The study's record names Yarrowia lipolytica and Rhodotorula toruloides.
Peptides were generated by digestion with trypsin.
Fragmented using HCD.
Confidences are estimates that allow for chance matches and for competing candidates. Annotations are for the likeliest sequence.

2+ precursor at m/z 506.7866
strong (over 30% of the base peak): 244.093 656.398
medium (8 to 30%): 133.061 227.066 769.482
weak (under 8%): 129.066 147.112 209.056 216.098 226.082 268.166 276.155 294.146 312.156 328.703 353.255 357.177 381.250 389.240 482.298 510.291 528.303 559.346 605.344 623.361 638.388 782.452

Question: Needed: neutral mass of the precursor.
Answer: 1011.559 Da; that is (m/z − 1.00728) times 2.

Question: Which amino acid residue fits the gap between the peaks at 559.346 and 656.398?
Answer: Between the peaks lies a gap of 97.052, matching proline (P), for which the residue mass is 97.053.

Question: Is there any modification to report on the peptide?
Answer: No, there is none to report.

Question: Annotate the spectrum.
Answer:
147.11 y1 +K
276.16 y2 +E
389.24 y3 +L
559.35 y5 +GL
656.40 y6 +P
328.70 y6++
769.48 y7 +I
244.09 b2 +DQ
357.18 b3 +I
638.39 y6-H2O
226.08 b2-H2O
227.07 b2-NH3
216.10 a2
268.17 internal-IPG
381.25 internal-IPGL
510.29 internal-PGLLE

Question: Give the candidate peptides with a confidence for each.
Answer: DQIPGLLEK [99%]

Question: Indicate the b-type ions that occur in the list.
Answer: b2 and b3.